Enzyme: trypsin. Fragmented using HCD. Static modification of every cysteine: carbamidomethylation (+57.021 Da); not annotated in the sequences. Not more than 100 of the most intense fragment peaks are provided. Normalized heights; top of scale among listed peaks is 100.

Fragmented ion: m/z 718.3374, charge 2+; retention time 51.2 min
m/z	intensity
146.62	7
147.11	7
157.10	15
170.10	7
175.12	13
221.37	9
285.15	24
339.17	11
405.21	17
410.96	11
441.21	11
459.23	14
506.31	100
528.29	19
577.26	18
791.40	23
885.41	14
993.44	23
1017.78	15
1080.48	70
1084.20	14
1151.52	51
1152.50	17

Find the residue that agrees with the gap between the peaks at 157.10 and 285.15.
The step is 128.05; glutamine (Q) has residue mass 128.06 and matches it.

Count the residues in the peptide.
A total of 14 residues.

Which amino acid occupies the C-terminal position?
The residue is arginine (R).

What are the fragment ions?
175.12,y(1) +R
405.21,y(3) +TE
577.26,y(5) +GD
791.40,y(7) +TI
993.44,y(9) +SD
1080.48,y(10) +S
1151.52,y(11) +A
157.10,b(2) +GV
285.15,b(3) +Q
339.17,b(4)-17

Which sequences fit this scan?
{"GVQASSDTIGDTER": "99%"}

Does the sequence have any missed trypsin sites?
Missed sites: 0.

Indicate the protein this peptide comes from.
Flagellin (B9G79_15385, A0A1Z3NBM8, Bdellovibrio bacteriovorus), residues 96 to 109 (not unique: other genes encoding it, 1).

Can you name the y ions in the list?
y1, y3, y5, y7, y9, y10 and y11.